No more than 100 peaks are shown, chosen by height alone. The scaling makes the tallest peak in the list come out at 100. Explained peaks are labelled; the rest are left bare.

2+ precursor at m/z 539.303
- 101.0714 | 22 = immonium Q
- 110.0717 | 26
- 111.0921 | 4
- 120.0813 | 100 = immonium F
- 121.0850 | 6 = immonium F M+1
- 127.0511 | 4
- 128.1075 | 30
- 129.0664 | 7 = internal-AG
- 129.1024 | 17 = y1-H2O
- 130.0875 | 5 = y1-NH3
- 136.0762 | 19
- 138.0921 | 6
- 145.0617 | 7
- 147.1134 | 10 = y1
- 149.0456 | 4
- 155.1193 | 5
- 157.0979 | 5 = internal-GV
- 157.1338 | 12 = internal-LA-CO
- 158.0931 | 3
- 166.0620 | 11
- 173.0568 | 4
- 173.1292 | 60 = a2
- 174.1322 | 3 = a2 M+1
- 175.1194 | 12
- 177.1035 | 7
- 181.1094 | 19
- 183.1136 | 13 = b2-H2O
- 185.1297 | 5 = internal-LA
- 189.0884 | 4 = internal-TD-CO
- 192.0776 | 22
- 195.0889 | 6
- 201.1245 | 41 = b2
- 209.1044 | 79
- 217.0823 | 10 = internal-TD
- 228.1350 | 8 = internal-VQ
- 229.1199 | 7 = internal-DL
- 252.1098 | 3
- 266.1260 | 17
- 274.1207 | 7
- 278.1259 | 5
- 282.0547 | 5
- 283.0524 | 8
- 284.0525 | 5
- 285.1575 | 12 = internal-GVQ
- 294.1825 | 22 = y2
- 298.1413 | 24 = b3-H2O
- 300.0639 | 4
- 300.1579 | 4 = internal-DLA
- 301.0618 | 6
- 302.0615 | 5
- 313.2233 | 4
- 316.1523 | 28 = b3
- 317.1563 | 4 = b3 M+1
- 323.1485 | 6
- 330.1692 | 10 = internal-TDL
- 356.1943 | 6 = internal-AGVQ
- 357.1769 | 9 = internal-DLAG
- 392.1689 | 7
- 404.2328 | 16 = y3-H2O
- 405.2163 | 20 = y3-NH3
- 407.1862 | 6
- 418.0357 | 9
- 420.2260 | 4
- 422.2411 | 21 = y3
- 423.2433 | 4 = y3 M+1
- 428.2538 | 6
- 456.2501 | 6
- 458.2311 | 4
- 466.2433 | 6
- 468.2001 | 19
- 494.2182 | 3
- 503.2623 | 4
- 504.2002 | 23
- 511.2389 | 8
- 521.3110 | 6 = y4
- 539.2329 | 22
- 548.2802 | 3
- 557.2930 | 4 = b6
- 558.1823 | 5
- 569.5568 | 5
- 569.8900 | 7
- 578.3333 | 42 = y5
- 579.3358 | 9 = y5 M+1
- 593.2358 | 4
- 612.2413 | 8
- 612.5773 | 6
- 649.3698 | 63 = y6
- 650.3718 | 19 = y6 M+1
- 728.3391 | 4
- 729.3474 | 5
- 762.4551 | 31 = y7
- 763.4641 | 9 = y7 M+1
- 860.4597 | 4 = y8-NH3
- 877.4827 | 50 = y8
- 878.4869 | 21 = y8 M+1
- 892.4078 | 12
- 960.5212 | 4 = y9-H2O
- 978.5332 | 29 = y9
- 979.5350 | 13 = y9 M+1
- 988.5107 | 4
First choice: VTDLAGVQFK (confidence 99%)
PTMs: none
Monoisotopic mass: 1076.5866 Da
Share of listed intensity explained: 61%
Cleavages seen: 9 of 9
Protein: Mitochondrial translation optimization protein 1 (MTO1, P53070)
Protein positions: 103-112
Taxon: Saccharomyces cerevisiae

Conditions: Derived from Saccharomyces cerevisiae. Sample conditions: material: mitochondria; genotype: fmp40 deletion; method: Orbitrap Exploris 480, DDA positive mode. The sample was digested using trypsin. MS2 fragmentation method: HCD.